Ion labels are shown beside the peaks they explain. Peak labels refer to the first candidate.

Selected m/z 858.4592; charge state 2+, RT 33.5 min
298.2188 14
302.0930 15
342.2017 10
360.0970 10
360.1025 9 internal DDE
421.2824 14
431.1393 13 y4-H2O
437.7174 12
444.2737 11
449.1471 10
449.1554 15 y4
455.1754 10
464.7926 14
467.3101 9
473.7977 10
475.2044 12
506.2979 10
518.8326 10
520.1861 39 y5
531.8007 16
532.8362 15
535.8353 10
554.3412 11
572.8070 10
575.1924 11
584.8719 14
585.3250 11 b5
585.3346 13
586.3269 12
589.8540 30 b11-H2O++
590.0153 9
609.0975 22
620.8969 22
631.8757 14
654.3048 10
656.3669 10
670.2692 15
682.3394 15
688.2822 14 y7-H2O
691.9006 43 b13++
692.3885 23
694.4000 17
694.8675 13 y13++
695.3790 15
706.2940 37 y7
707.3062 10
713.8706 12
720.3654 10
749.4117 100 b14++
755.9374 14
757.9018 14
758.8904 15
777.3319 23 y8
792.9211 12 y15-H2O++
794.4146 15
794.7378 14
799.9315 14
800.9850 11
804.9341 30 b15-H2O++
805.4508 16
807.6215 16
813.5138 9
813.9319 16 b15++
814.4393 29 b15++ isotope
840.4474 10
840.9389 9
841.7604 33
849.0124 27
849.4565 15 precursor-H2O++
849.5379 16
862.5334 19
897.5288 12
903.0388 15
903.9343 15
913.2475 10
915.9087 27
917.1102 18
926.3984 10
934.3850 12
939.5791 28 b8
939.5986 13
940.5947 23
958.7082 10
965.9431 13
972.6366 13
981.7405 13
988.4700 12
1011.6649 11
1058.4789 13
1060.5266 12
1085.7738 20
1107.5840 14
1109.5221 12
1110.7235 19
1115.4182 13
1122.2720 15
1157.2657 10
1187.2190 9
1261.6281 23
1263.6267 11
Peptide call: (ac)-ATLKEKLIASVADDEA
Probability correct: 99%
Runners-up: n/a
Monoisotopic mass: 1714.8989 Da | Backbone bonds with an ion: 9 of 15 | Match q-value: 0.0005 | Taxon: Mus musculus | Measured neutral mass: 1714.904 Da | Order taken from the database: A1-L3, K4-E5, K6-I8, S10-V11

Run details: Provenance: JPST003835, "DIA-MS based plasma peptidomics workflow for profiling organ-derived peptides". The sample was obtained from Mus musculus. There was no protease digestion in this experiment. Source instrument: timsTOF HT.